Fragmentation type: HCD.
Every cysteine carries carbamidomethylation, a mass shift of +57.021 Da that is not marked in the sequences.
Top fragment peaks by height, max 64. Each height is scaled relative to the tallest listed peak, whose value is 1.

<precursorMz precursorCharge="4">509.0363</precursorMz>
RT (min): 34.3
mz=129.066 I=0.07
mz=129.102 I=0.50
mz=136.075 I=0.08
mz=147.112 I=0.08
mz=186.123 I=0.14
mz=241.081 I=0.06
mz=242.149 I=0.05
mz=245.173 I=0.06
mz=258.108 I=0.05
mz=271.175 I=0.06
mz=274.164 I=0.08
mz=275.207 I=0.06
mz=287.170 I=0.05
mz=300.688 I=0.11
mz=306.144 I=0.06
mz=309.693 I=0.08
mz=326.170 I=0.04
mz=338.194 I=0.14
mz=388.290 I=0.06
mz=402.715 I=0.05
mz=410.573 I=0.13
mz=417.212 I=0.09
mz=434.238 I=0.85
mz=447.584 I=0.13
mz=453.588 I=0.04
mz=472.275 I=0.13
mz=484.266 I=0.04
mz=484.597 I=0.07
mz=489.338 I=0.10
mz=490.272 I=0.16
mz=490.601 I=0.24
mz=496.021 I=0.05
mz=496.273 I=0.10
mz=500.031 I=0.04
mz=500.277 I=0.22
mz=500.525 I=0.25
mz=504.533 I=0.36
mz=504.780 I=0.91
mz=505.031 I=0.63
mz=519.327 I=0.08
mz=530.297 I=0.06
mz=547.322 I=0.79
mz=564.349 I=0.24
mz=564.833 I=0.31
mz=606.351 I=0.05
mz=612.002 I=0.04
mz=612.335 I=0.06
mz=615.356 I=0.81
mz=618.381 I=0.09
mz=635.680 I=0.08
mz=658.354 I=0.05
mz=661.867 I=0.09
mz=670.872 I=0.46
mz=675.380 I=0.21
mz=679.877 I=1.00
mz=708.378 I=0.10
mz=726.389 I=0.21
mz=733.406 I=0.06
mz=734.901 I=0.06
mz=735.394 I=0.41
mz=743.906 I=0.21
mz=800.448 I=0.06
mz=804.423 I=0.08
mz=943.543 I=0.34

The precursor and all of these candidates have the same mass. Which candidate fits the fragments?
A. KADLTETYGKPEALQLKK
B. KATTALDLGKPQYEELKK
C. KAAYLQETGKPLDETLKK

Choice C (KAAYLQETGKPLDETLKK).

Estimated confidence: firm
Peak annotations: y12++ = 679.88, p-NH3++++ = 504.78, b4+ = 434.24, y11++ = 615.36, b5+ = 547.32, p-NH3++++ M+1 = 505.03, y1-H2O+ = 129.10, y12-H2O++ = 670.87, y13-NH3++ = 735.39, p-H2O++++ = 504.53, y8+ = 943.54, y10++ = 564.83, y13++ = 743.91, b6+ = 675.38, b6++ = 338.19, internal GK = 186.12, y11+++ = 410.57, y8++ = 472.28, y5-H2O++ = 300.69, b13++ = 708.38, y13+++ = 496.27, y4+ = 489.34, b4-NH3+ = 417.21, y5+ = 618.38, imm Y = 136.08, b7+ = 804.42, y1+ = 147.11, y5++ = 309.69, b5++ = 274.16, y17+++ = 635.68, a5+ = 519.33, y6+ = 733.41, y13-H2O++ = 734.90, y3+ = 388.29, b3+ = 271.18, y4++ = 245.17, b5-NH3+ = 530.30, y14++ = 800.45, y2+ = 275.21, y16+++ M+1 = 612.34, internal AAY = 306.14, internal TGK = 287.17, y11-H2O++ = 606.35, b7++ = 402.72, internal QE = 258.11, internal LQ = 242.15, b6-NH3+ = 658.35, internal PLD = 326.17, y16+++ = 612.00, y12+++ = 453.59